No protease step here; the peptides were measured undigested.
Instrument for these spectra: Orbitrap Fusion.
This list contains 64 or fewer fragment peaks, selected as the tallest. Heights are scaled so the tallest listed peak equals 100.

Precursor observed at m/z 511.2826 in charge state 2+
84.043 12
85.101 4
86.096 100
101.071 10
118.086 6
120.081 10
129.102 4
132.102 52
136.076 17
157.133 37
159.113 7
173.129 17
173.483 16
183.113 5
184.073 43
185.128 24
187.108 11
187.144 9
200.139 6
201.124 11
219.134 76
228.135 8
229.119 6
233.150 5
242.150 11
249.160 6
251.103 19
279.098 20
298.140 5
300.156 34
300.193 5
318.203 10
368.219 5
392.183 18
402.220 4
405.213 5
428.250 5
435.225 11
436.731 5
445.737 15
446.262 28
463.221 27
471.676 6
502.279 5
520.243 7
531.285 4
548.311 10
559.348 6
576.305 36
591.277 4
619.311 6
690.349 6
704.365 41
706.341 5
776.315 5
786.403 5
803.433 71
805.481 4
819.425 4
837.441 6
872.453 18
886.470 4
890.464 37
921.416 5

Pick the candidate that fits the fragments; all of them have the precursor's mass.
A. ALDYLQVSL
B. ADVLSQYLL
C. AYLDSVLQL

A, that is, ALDYLQVSL. Matches (b and y ions) = 13 for A, 2 for B and 4 for C.

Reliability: 0.99
Interpreted peaks: 84.043 is imm(Q-NH3); 86.096 is imm(L/I); 101.071 is imm(Q); 132.102 is y1; 136.076 is imm(Y); 157.133 is a2; 159.113 is int(VS-CO); 185.128 is b2; 187.108 is int(VS); 200.139 is int(QV-CO); 201.124 is y2-H2O; 219.134 is y2; 228.135 is int(QV); 229.119 is int(LD); 242.150 is int(LQ); 251.103 is int(DY-CO); 279.098 is int(DY); 300.156 is b3; 300.193 is y3-H2O; 318.203 is y3; 392.183 is int(LDY); 405.213 is int(YLQ); 428.250 is y4-H2O; 435.225 is a4; 446.262 is y4; 463.221 is b4; 502.279 is precursor-H2O²⁺; 520.243 is int(DYLQ); 548.311 is a5; 559.348 is y5; 576.305 is b5; 704.365 is b6; 786.403 is b7-NH3; 803.433 is b7; 819.425 is y7-H2O; 837.441 is y7; 872.453 is b8-H2O; 890.464 is b8